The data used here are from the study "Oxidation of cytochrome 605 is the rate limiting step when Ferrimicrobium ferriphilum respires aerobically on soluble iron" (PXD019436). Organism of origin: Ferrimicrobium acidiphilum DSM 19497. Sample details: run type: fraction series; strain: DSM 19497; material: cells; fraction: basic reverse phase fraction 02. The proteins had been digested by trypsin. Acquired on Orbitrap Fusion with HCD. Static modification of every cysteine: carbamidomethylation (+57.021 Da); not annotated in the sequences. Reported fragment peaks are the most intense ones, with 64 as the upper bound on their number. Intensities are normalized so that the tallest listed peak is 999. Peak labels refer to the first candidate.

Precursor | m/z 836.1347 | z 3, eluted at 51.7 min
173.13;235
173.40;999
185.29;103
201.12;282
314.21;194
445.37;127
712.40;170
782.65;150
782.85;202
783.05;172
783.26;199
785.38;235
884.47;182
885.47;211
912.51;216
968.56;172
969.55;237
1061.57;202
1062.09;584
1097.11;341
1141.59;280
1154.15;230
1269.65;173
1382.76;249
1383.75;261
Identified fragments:
ion	m/z
y7+	785.38
y8+ +V	884.47
y11+ +GTV	1141.59
y12+ +Q	1269.65
y13+ +I	1382.76
y18++	968.56
y20++ +GE	1061.57
y21++ +A	1097.11
b2+ +SI	201.12
b3+ +L	314.21
b9+	912.51
a2+	173.13
Hits:
#1 SILAGELDILVIQGTVVSAEHVSR, probable, 90%
Mods: none
Elemental formula: C110H188N30O36
Intensity explained: 43%
Bonds covered: 10 of 23
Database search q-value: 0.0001
From protein: Putative oxidoreductase (FEAC_05060, A0A0D8FWX2)
Residues: 149-172
Taxon: Ferrimicrobium acidiphilum
Order not shown by the fragments: S1-I2, G5-E6, L7-I9, L10-V11, G14-V16, S18-R24